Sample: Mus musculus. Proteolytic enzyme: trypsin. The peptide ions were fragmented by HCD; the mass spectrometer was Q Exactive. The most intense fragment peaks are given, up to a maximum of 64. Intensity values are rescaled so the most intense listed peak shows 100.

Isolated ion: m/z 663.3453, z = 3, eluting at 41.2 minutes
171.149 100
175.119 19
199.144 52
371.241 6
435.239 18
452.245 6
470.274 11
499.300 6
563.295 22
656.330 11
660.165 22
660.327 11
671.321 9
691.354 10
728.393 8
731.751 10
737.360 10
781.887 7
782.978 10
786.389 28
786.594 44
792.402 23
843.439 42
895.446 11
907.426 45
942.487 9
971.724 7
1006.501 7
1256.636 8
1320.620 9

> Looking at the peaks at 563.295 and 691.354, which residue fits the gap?
A gap of 128.059 fits glutamine (Q), residue mass 128.059.

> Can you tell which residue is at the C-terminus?
Arginine, written R.

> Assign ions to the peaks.
175.12: y1+ +R, 435.24: y3+ +LM[+15.9949], 563.30: y4+ +Q, 691.35: y5+ +Q, 792.40: y6+ +T, 907.43: y7+ +D, 1006.50: y8+ +V, 1320.62: y11+ +ADQ, 781.89: y12++ +K[+114.0429], 895.45: y14++ +LN, 199.14: b2+ +VV, 371.24: y3-CH4SO+, 499.30: y4-CH4SO+, 171.15: a2+, 470.27: int(LNK[+114.0429])

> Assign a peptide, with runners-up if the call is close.
VVLNK[+114.0429]ADQVDTQQLM[+15.9949]R
Certainty: near certain

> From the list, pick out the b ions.
b2.

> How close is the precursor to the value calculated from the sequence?
Theoretical m/z 663.3458; mass error -0.8 ppm.

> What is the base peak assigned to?
The peak at m/z 171.149 is the ion a2+, which here means the first 2 residues (VV), charge 1+, minus CO.